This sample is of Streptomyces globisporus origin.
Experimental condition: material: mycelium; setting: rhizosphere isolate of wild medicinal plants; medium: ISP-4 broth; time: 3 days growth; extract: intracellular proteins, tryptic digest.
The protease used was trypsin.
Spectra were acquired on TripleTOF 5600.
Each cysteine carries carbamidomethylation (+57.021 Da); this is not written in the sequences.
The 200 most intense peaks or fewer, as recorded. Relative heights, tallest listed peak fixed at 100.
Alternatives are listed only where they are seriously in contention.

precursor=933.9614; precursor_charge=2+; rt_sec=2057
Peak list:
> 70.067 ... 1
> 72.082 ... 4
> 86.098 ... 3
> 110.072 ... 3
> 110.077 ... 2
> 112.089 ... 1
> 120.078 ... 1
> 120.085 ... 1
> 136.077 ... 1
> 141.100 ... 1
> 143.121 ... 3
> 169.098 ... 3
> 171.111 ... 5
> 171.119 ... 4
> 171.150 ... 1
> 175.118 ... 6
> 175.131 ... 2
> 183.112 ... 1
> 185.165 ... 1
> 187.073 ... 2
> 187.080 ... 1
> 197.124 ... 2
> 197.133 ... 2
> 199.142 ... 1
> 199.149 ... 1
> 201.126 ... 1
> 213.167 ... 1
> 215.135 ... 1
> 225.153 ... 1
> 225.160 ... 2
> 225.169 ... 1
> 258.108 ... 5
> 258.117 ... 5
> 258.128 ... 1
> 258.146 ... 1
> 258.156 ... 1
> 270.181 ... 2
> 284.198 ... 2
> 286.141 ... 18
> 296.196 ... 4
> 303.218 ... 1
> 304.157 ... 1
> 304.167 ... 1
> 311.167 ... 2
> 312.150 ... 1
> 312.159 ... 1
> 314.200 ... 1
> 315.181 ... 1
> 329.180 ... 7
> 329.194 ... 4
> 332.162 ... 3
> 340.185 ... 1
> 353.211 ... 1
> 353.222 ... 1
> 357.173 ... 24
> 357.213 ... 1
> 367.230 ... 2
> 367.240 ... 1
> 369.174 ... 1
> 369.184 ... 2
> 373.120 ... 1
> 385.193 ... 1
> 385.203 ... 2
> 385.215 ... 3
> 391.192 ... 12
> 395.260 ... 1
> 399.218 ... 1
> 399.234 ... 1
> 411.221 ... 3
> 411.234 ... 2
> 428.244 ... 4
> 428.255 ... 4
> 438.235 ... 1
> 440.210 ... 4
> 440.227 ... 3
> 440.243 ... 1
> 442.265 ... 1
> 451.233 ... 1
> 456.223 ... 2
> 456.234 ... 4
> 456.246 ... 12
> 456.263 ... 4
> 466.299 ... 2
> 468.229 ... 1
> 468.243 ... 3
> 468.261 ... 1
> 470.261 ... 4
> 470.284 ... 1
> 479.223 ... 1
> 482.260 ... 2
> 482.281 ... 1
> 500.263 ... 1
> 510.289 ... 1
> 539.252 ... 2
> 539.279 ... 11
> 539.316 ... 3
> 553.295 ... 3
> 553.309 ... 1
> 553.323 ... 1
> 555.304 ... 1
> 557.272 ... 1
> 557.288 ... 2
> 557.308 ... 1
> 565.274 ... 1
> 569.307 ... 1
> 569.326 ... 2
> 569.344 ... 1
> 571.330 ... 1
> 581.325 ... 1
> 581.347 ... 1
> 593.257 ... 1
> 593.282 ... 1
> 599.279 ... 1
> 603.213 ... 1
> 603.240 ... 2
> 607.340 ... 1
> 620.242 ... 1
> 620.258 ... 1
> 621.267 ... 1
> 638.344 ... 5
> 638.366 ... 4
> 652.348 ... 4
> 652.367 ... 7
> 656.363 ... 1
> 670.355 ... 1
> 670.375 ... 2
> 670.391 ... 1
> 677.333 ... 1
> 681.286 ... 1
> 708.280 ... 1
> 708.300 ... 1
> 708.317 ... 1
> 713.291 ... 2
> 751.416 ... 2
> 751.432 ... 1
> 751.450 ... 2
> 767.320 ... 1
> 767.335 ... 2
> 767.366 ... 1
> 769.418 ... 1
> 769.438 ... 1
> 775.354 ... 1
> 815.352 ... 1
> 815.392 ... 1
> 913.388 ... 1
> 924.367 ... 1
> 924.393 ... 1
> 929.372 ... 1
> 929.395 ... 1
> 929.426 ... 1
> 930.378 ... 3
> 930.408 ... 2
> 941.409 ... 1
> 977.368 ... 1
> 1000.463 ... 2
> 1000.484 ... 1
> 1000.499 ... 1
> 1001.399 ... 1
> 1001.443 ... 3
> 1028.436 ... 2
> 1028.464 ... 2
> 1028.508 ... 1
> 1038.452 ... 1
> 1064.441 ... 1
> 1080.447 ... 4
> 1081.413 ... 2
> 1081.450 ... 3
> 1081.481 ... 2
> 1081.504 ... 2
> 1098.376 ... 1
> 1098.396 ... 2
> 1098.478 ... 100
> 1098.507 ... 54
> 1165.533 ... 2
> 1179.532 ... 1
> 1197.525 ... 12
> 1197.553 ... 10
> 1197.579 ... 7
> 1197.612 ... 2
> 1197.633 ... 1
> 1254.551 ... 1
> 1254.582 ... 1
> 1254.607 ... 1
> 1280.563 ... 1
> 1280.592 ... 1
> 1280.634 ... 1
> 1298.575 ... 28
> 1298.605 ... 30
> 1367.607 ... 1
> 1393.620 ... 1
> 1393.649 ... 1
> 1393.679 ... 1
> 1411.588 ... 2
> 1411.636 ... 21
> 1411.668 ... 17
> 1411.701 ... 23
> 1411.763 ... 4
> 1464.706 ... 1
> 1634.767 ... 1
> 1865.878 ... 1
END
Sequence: VADAVITVPAYFNDSER
Confidence: 99%
Lower-ranked matches: none
Modified residues: none | Explained intensity: 43% | Bonds covered: 14 of 16 | Residues the ladder does not order: V1-A2, N13-D14
Ion assignments: immonium P at 70.07 | immonium V at 72.08 | immonium L/I at 86.10 | immonium F at 120.08 | immonium Y at 136.08 | internal PA at 169.10 | b2 at 171.11 | y1 at 175.12 | internal AD at 187.07 | internal ADA at 258.11 | a3 at 258.15 | internal AVI at 284.20 | b3 at 286.14 | y2 at 304.16 | a4 at 329.18 | internal PAY at 332.16 | b4 at 357.17 | y3 at 391.19 | b5-H2O at 438.24 | b5 at 456.25 | b6 at 569.33 | y10++ at 599.28 | y5-NH3 at 603.24 | y5 at 620.26 | b7-H2O at 652.37 | b7 at 670.38 | internal PAYFND at 708.30 | b8-H2O at 751.43 | y6 at 767.34 | b8 at 769.44 | y7 at 930.41 | y8 at 1001.44 | y9 at 1098.48 | y10-H2O at 1179.53 | y10 at 1197.55 | y11-H2O at 1280.59 | y11 at 1298.61 | y12-H2O at 1393.68 | y12 at 1411.70